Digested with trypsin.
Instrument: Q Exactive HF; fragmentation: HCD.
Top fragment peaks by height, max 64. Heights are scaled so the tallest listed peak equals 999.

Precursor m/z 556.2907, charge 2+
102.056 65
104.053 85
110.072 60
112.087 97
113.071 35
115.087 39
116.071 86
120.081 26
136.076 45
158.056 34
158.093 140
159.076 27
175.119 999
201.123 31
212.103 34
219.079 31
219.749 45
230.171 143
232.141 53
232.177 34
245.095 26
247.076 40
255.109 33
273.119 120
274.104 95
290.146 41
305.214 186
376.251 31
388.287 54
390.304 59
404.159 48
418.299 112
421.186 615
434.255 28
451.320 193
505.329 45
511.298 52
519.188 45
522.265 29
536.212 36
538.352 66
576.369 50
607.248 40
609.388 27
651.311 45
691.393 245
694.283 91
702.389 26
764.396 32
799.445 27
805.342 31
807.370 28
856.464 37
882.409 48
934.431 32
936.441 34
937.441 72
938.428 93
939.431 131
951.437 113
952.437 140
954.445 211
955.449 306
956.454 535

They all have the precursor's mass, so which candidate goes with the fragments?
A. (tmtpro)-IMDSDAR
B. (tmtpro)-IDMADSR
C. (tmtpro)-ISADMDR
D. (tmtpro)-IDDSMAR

Option C. The b and y ions that match come to 3 for A, 3 for B, 10 for C and 3 for D.

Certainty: 99%
Fragment annotation:
* 104.05 = immonium M
* 112.09 = immonium R-NH3
* 158.09 = y1-NH3
* 159.08 = int. SA
* 175.12 = y1
* 219.08 = int. DM-CO
* 247.08 = int. DM
* 273.12 = y2-NH3
* 274.10 = int. SAD
* 290.15 = y2
* 305.21 = intact tag
* 390.30 = a1
* 404.16 = y3-NH3
* 418.30 = b1
* 421.19 = y3
* 505.33 = b2
* 519.19 = y4-NH3
* 536.21 = y4
* 576.37 = b3
* 607.25 = y5
* 691.39 = b4
* 694.28 = y6